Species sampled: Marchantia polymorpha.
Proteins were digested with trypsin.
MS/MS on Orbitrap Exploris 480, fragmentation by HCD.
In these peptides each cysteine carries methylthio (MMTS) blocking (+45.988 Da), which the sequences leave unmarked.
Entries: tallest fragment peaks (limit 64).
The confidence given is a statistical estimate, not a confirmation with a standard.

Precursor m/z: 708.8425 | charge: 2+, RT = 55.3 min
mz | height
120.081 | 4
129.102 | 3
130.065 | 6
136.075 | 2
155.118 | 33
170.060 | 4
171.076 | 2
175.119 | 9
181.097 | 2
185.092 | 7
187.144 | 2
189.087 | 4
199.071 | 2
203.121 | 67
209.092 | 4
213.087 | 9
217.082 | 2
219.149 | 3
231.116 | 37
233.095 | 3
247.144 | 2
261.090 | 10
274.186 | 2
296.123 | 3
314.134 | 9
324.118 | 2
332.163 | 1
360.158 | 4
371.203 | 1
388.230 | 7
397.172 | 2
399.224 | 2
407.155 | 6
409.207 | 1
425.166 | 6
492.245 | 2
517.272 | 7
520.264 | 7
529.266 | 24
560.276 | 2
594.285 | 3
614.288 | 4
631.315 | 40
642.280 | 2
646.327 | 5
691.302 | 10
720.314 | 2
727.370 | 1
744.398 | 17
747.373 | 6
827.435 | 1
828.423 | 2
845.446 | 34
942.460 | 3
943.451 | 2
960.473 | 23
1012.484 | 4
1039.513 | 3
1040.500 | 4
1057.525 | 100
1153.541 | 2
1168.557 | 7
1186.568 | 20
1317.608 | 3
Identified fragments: 175.12 (y(1)); 185.09 (PD-CO internal); 189.09 (DT-CO internal); 199.07 (DT-H2O internal); 203.12 (a(2)); 213.09 (PD internal); 217.08 (DT internal); 231.12 (b(2)); 233.10 (ME-CO internal); 261.09 (ME internal); 274.19 (y(2)); 296.12 (PDT-H2O internal); 314.13 (PDT internal); 332.16 (a(3)); 360.16 (b(3)); 371.20 (y(3)-NH3); 388.23 (y(3)); 517.27 (y(4)); 520.26 (y(9)-H2O++); 529.27 (y(9)++); 614.29 (y(5)-NH3); 631.32 (y(5)); 727.37 (y(6)-NH3); 744.40 (y(6)); 827.44 (y(7)-H2O); 828.42 (y(7)-NH3); 845.45 (y(7)); 942.46 (y(8)-H2O); 943.45 (y(8)-NH3); 960.47 (y(8)); 1039.51 (y(9)-H2O); 1040.50 (y(9)-NH3); 1057.53 (y(9)); 1168.56 (y(10)-H2O); 1186.57 (y(10)); 1317.61 (y(11))
Proposed peptide: VMEPDTINENVR (99%)
Modifications: none | Elemental formula: C58H97N17O22S | Monoisotopic mass: 1415.6715 Da | Explained intensity: 80% | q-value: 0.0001 | Species: Marchantia polymorpha